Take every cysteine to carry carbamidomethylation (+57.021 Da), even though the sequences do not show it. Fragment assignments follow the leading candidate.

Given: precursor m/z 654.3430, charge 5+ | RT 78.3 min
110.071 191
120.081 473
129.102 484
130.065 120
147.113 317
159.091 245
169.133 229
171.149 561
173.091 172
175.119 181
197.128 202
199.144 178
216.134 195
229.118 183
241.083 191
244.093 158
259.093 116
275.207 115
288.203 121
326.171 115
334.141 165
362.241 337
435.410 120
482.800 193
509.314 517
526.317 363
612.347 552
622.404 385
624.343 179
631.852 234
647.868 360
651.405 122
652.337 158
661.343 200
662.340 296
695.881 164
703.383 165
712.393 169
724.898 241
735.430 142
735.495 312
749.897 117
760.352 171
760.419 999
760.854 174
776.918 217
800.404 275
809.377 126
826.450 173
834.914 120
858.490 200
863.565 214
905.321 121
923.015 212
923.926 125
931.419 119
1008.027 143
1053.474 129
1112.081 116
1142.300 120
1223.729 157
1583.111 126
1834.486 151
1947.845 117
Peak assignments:
147.113  y(1) +K
275.207  y(2) +K
362.241  y(3) +S
509.314  y(4) +F
622.404  y(5) +L
735.495  y(6) +I
482.800  y(8)++ +TQ
526.317  y(9)++ +S
612.347  y(11)++ +GD
647.868  y(12)++ +A
712.393  y(13)++ +E
776.918  y(14)++ +E
826.450  y(15)++ +V
199.144  b(2) +VV
631.852  b(11)++
724.898  b(12)++ +W
760.419  b(13)++ +A
129.102  y(1)-H2O
703.383  y(13)-H2O++
800.404  b(14)-NH3++
171.149  a(2)
110.071  immonium H
120.081  immonium F
159.091  immonium W
Sequences that fit:
  VVEKDNDVLLHWAPVEEAGDSTQILFSKK: probable
PTMs: none
Calculated mass: 3266.6823 Da
Intensity explained: 56%
Observed mass: 3266.679 Da

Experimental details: The material is from Homo sapiens. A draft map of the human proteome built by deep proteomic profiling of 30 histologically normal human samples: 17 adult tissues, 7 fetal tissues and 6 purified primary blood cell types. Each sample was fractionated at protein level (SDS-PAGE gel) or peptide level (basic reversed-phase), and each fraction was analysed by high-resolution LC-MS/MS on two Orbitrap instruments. Experimental condition: clinical group: histologically normal; time: adult; material: frontal cortex; extract: basic reversed-phase peptide fractionation; method: basic reversed-phase fractionation, LTQ Orbitrap Elite; fraction: 13. The sample was digested using trypsin. The data were collected using HCD fragmentation.